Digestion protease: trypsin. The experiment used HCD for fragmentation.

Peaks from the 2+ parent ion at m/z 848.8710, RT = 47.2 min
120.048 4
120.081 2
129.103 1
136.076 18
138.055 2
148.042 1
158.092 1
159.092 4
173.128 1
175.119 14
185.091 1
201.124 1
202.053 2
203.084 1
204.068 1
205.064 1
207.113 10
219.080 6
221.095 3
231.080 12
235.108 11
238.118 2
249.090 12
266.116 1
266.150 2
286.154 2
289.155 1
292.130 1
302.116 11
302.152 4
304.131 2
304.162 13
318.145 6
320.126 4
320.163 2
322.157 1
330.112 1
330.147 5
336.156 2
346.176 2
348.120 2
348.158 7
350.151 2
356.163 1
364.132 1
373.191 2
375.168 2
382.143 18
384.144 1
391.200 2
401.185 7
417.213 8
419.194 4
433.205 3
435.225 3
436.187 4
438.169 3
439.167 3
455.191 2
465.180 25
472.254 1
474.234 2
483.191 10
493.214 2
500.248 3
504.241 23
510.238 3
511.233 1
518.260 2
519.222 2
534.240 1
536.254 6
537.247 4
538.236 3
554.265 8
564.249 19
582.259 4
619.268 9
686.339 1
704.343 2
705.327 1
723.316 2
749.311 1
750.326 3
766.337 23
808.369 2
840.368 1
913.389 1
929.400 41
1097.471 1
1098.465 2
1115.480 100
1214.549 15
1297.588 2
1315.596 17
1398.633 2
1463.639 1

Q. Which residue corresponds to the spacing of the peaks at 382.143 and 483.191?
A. Peak-to-peak difference 101.048; matches threonine (T), residue mass 101.048.

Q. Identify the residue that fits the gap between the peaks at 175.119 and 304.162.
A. A difference of 129.043 is observed; it matches glutamate (E), residue mass 129.043.

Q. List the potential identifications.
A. YAM(ox)TVWYFDAEER (prob. 99%)

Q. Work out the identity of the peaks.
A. 175.119 = y1; 304.162 = y2; 433.205 = y3; 504.241 = y4; 619.268 = y5; 766.337 = y6; 929.400 = y7; 1115.480 = y8; 1214.549 = y9; 1315.596 = y10; 235.108 = b2; 382.143 = b3; 483.191 = b4; 582.259 = b5; 158.092 = y1-NH3; 286.154 = y2-H2O; 749.311 = y6-NH3; 1097.471 = y8-H2O; 1297.588 = y10-H2O; 1398.633 = y11-CH4SO; 318.145 = b3-CH4SO; 364.132 = b3-H2O; 419.194 = b4-CH4SO; 465.180 = b4-H2O; 518.260 = b5-CH4SO; 564.249 = b5-H2O; 704.343 = b6-CH4SO; 750.326 = b6-H2O; 913.389 = b7-H2O; 207.113 = a2; 554.265 = a5; 173.128 = int(TV-CO); 201.124 = int(TV); 219.080 = int(AM(ox)); 221.095 = int(M(ox)T-CO); 231.080 = int(M(ox)T-H2O); 249.090 = int(M(ox)T); 302.116 = int(AM(ox)T-H2O); 320.126 = int(AM(ox)T); 322.157 = int(WY-CO); 330.147 = int(M(ox)TV-H2O); 348.158 = int(M(ox)TV); 350.151 = int(WY); 534.240 = int(M(ox)TVW); 120.081 = Imm-F; 136.076 = Imm-Y; 159.092 = Imm-W

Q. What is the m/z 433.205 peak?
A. Peak at m/z 433.205, assigned y3: the last 3 residues (EER), charge 1+.

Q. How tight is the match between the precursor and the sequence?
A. Computed m/z 848.8692, giving +2.1 ppm error.

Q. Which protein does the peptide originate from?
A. Prolyl hydroxylase EGLN3 (EGLN3, Q9H6Z9), residues 206 to 218.

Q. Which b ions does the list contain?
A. b2, b3, b4 and b5.